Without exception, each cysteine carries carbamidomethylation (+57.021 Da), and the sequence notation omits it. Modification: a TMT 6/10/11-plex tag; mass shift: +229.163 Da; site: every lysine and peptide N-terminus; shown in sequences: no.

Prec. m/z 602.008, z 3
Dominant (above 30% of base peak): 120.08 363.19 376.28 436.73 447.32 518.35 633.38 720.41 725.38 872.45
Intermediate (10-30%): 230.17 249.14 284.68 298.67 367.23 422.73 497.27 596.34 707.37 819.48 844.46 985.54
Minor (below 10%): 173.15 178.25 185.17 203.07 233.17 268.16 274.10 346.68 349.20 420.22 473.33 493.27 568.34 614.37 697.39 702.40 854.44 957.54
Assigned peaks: y1 +K = 376.28 | y2 +A = 447.32 | y3 +A = 518.35 | y4 +D = 633.38 | y5 +S = 720.41 | y6 +V = 819.48 | b2 +H[Oxidation]N = 497.27 | b2^2+ = 249.14 | b3 +V = 596.34 | b3^2+ = 298.67 | b4 +E = 725.38 | b4^2+ = 363.19 | b5 +F = 872.45 | b5^2+ = 436.73 | b6 +L = 985.54 | b6^2+ = 493.27 | y5-H2O = 702.40 | b4-H2O = 707.37 | b5-H2O = 854.44 | a3 = 568.34 | a4 = 697.39 | a5 = 844.46 | a6 = 957.54 | int(SD) = 203.07 | int(SDA) = 274.10 | imm(F) = 120.08 | cleaved tag = 230.17
Ranking:
1) H[Oxidation]NVEFLVSDAAK (possible)

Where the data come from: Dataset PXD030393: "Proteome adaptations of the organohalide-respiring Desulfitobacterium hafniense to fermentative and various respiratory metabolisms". The sample comes from Desulfitobacterium hafniense DCB-2. Conditions of this sample: strain: DCB-2; material: cells; extract: OFF-Gel peptide fraction; fraction: 04. The proteins were cleaved with trypsin. Peptides were fragmented with HCD and the spectra were recorded on Orbitrap Fusion Lumos.